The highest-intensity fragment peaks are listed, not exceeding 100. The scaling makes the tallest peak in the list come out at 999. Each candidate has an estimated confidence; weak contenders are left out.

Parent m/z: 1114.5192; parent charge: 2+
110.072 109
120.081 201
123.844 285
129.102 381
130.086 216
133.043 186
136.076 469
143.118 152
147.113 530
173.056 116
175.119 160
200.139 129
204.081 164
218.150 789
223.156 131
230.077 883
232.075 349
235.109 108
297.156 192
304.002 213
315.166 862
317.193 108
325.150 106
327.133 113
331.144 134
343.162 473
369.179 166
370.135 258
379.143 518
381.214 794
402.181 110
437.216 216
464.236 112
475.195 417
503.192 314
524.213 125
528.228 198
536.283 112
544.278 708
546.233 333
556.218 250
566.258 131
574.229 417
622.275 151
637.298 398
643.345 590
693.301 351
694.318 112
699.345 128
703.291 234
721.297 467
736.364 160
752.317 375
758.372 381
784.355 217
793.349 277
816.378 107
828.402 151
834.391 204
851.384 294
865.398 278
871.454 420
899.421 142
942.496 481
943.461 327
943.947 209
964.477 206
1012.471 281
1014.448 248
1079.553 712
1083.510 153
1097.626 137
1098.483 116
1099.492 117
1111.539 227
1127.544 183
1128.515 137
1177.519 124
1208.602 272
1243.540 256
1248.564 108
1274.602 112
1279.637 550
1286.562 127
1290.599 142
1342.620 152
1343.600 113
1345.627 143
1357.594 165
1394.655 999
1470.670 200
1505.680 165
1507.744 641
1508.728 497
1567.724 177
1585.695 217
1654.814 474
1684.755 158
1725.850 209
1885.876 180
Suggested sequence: N(+0.98)GGIC(+57.02)AFIDAEHALDVYYAK (confidence 98%)
PTMs: deamidation on N1 and carbamidomethylation on C5
Chemical formula: C100H146N24O32S
Theoretical neutral mass: 2227.0256 Da
Precursor mass error: -0.8 ppm
Share of listed intensity explained: 68%
Bonds covered: 18 of 19
Precursor neutral mass: 2227.024 Da
Identified fragments: 110.072 = Imm-H | 120.081 = Imm-F | 129.102 = y1-H2O | 130.086 = y1-NH3 | 133.043 = Imm-C(cam) | 136.076 = Imm-Y | 147.113 = y1 | 173.056 = b2 | 200.139 = y2-H2O | 204.081 = internal C(+57.02)A-CO | 218.150 = y2 | 230.077 = b3 | 232.075 = internal C(+57.02)A | 235.109 = internal YA | 315.166 = a4 | 325.150 = b4-H2O | 327.133 = internal YY | 331.144 = internal GIC(+57.02) | 343.162 = b4 | 379.143 = internal C(+57.02)AF | 381.214 = y3 | 402.181 = internal GIC(+57.02)A | 437.216 = internal HALD | 475.195 = a5 | 503.192 = b5 | 544.278 = y4 | 546.233 = a6 | 556.218 = b6-H2O | 574.229 = b6 | 643.345 = y5 | 693.301 = a7 | 703.291 = b7-H2O | 721.297 = b7 | 758.372 = y6 | 784.355 = b15-H2O++ | 793.349 = b15++ | 816.378 = b8-H2O | 834.391 = b8 | 871.454 = y7 | 942.496 = y8 | 1079.553 = y9 | 1208.602 = y10 | 1279.637 = y11 | 1286.562 = b12 | 1357.594 = b13 | 1394.655 = y12 | 1470.670 = b14 | 1507.744 = y13 | 1585.695 = b15 | 1654.814 = y14 | 1684.755 = b16 | 1725.850 = y15 | 1885.876 = y16

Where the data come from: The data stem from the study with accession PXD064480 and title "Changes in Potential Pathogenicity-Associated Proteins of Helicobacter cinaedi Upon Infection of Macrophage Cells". The sample is from Helicobacter cinaedi CCUG 18818 = ATCC BAA-847. The digest was prepared with trypsin. Analysis was carried out on Q Exactive HF.